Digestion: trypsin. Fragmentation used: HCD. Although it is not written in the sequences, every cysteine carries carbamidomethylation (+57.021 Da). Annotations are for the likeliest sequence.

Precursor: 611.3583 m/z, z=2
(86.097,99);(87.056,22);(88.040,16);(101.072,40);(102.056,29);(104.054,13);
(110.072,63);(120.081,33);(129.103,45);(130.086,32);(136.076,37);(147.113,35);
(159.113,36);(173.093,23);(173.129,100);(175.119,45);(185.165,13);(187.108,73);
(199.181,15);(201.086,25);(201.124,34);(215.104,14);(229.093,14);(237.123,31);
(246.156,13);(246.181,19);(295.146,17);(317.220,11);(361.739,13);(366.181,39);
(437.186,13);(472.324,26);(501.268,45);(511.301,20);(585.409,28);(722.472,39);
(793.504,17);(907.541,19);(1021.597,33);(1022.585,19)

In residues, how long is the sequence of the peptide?
The peptide has 11 residues.

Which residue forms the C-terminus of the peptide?
R = arginine.

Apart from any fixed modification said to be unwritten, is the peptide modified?
No, there is none to report.

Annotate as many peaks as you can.
y1 (175.119) | y2 (246.156) | y4 (472.324) | y5 (585.409) | y6 (722.472) | y6++ (361.739) | y7 (793.504) | y8 (907.541) | y9 (1021.597) | y9++ (511.301) | b2 (201.124) | a2 (173.129) | int NN (229.093) | imm L/I (86.097) | imm N (87.056) | imm H (110.072)

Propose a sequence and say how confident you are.
1. TVNNAHLLLAR, probability 99%

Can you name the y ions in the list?
y1, y2, y4, y5, y6, y7, y8 and y9.

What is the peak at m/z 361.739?
Peak m/z 361.739 -> y6++: the last 6 residues (HLLLAR), charge 2+.

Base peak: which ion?
The peak at m/z 173.129 is assigned to a2, which represents the first 2 residues (TV), charge 1+, minus CO.

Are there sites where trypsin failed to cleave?
No missed cleavages.